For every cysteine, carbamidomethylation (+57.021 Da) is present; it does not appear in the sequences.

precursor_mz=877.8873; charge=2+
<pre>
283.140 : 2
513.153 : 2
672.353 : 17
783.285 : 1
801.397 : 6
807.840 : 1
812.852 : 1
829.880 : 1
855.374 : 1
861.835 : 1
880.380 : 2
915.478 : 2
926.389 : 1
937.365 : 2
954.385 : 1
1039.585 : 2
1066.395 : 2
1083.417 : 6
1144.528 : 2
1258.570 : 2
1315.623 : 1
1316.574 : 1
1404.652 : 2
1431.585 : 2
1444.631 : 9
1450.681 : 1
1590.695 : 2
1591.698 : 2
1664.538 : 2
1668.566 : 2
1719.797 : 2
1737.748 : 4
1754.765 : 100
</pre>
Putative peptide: YFEGNDDLEPDLEAK
Confidence: confident
Modified residues: none
Calculated mass: 1753.7683 Da
Precursor mass error: -4.7 ppm
Share of listed intensity explained: 80%
Cleavages seen: 6 of 14
Taxon: Periconia digitata
Termini: one end was not made by the enzyme
Order taken from the database: E3-G4, D6-L8, P10-K15
Peak identities: a2 = 283.140 | y6 = 672.353 | y7 = 801.397 | b8 = 954.385 | b9-NH3 = 1066.395 | b9 = 1083.417 | y10 = 1144.528 | y11 = 1258.570 | y13 = 1444.631 | y14 = 1591.698 | precursor = 1754.765

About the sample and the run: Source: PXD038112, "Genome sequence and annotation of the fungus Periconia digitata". Species sampled: Periconia digitata. Mycelium ground in liquid nitrogen, sequential Tris/NaCl/urea/guanidine extraction, reduction, alkylation, trypsin digestion, C18 cleanup; nanoUHPLC timsTOF Pro PASEF DDA, Aurora C18 column, 57 min gradient. Sample conditions: strain: Y3 (CNCM I-4278); material: mycelium. The proteins had been digested by trypsin. Instrument | timsTOF Pro.